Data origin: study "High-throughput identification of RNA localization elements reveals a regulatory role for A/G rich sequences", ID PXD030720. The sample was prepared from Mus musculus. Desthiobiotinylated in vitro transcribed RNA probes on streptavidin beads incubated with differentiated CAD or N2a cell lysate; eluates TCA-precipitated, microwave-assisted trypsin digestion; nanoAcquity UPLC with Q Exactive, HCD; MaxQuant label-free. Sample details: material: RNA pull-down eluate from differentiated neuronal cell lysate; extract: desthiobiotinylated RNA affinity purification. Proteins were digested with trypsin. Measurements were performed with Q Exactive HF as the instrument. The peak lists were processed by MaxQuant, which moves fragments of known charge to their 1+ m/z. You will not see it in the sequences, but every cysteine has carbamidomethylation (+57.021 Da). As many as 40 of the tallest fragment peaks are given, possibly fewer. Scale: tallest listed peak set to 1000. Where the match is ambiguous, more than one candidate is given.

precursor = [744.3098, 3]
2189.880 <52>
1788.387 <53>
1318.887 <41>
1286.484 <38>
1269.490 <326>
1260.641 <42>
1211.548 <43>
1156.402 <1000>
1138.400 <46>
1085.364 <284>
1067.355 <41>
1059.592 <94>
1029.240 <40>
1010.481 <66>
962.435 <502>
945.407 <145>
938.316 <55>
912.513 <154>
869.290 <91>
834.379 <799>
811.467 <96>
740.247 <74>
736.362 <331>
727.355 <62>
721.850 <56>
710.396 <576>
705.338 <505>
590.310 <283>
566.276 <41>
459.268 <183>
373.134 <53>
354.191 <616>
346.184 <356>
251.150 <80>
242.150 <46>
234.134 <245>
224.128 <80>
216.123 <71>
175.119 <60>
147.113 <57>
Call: DDENHEESEALQEDMLGNR - 99%
Calculated monoisotopic mass: 2229.9080 Da
Share of listed intensity explained: 62%
Bond coverage: 11 of 18
Protein match: Cell division cycle and apoptosis regulator protein 1 (Ccar1, Q8CH18)
Protein's organism: Mus musculus
Fragment ions: {"y1": 175.119, "internal-LQ": 242.150, "y3": 346.184, "internal-QED": 373.134, "y4": 459.268, "y5": 590.310, "y6": 705.338, "b6": 740.247, "y7": 834.379, "b7": 869.290, "b8-18": 938.316, "y8-17": 945.407, "y8": 962.435, "b9-18": 1067.355, "b9": 1085.364, "b10-18": 1138.400, "b10": 1156.402, "b11": 1269.490}